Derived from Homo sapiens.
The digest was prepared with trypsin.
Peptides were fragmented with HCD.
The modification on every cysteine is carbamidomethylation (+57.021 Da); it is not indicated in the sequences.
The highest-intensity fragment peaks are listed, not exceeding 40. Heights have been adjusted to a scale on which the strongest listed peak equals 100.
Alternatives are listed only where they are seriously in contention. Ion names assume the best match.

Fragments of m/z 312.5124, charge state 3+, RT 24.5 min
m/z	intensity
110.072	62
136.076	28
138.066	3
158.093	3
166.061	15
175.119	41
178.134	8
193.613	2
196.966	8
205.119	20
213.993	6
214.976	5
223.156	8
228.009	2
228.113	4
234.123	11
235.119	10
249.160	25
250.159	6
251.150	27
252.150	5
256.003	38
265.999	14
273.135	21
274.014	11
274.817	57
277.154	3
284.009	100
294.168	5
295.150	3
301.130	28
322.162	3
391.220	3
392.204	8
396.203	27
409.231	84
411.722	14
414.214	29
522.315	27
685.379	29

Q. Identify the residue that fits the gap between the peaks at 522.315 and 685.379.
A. A difference of 163.064 is observed; it matches tyrosine (Y), residue mass 163.063.

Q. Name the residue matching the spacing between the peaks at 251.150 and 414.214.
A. Measured gap 163.064 versus residue mass 163.063: a match to tyrosine (Y).

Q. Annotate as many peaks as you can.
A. 175.119 y1 +R; 409.231 y3 +PH; 205.119 y3++; 522.315 y4 +L; 685.379 y5 +Y; 411.722 y6++ +H; 274.817 y6+++; 251.150 b2 +LH; 414.214 b3 +Y; 158.093 y1-NH3; 294.168 y2-H2O; 295.150 y2-NH3; 391.220 y3-H2O; 392.204 y3-NH3; 396.203 b3-H2O; 223.156 a2; 235.119 PH internal; 249.160 YL-CO internal; 273.135 HY-CO internal; 277.154 YL internal; 301.130 HY internal; 110.072 immonium H; 136.076 immonium Y

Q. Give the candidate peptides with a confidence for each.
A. LHYLPHR [very strong, 99%]